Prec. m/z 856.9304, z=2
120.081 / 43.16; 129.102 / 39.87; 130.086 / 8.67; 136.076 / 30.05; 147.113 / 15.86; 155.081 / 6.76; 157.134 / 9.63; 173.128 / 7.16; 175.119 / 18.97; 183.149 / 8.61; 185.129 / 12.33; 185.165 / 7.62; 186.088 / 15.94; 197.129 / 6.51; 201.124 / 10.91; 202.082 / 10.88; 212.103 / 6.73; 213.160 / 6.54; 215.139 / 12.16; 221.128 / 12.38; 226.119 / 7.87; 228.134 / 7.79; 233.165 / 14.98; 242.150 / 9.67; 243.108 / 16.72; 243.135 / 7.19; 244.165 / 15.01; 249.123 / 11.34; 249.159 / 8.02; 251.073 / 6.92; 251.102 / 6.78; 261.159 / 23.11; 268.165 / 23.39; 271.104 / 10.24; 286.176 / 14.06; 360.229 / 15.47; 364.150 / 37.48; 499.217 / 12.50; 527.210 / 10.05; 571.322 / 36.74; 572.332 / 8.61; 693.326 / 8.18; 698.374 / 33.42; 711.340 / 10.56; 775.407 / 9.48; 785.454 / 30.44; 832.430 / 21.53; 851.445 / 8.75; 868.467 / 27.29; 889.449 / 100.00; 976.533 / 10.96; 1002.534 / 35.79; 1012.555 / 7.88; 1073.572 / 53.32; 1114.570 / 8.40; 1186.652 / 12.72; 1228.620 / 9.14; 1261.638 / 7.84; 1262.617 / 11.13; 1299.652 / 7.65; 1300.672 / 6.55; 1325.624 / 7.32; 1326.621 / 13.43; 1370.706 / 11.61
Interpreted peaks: 120.081 is immonium F | 136.076 is immonium Y | 175.119 is y1 | 202.082 is int. GGS | 221.128 is a2 | 228.134 is int. IGG | 242.150 is int. AIG | 249.123 is b2 | 364.150 is b3 | 499.217 is a4 | 527.210 is b4 | 693.326 is b6-H2O | 711.340 is b6 | 775.407 is y9 | 832.430 is y10 | 889.449 is y11 | 1002.534 is y12 | 1073.572 is y13 | 1186.652 is y14
Best hit: TFDYIAIGGGSGGLASAR (near certain, 99%)
Precursor mass error: -3.9 ppm; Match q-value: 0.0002; Observed mass: 1711.846 Da; Residues whose order the peaks leave open: T1-F2, G10-A17

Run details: The sample comes from Pocillopora acuta. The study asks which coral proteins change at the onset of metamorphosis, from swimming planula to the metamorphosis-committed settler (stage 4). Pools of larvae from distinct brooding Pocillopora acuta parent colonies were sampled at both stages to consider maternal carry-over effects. The sample: material: whole larvae (pool of 10); time: planula larva. Proteolysis was carried out with trypsin. The measurements used Q Exactive HF as the mass spectrometer and HCD for fragmentation.